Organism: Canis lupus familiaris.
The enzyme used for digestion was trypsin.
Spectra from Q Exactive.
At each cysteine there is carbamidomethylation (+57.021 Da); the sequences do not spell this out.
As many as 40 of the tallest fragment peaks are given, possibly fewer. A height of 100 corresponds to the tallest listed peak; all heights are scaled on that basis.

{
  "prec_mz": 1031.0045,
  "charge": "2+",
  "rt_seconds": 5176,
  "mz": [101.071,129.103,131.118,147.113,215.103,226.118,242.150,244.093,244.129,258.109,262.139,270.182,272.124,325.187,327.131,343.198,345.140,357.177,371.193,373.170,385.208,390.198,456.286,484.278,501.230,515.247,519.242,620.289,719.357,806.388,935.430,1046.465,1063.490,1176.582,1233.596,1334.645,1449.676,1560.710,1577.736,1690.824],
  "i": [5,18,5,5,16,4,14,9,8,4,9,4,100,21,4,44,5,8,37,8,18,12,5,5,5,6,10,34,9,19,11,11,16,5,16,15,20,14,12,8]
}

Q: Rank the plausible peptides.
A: VDGVIQDTGIQESVTEQDK
Posterior probability: 0.99
Next best: none close

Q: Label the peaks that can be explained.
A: 101.071 immonium Q, 129.103 y1-H2O, 147.113 y1, 215.103 b2, 242.150 int IQ, 244.093 int QD, 244.129 a3, 258.109 int QE, 262.139 y2, 270.182 int GVI, 272.124 b3, 327.131 int QDT-H2O, 343.198 a4, 345.140 int QDT, 357.177 int IQD, 371.193 b4, 373.170 y3-NH3, 385.208 int DGVI, 390.198 y3, 484.278 b5, 501.230 y4-H2O, 519.242 y4, 620.289 y5, 719.357 y6, 806.388 y7, 935.430 y8, 1046.465 y9-NH3, 1063.490 y9, 1176.582 y10, 1233.596 y11, 1334.645 y12, 1449.676 y13, 1560.710 y14-NH3, 1577.736 y14, 1690.824 y15

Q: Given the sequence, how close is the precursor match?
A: Calculated m/z 1031.0028 implies an error of +1.7 ppm.

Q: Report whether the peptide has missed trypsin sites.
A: Missed sites: 0.

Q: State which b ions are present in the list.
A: b2, b3, b4 and b5.

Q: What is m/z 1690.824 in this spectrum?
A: The m/z 1690.824 peak is y15, meaning the last 15 residues (IQDTGIQESVTEQDK), charge 1+.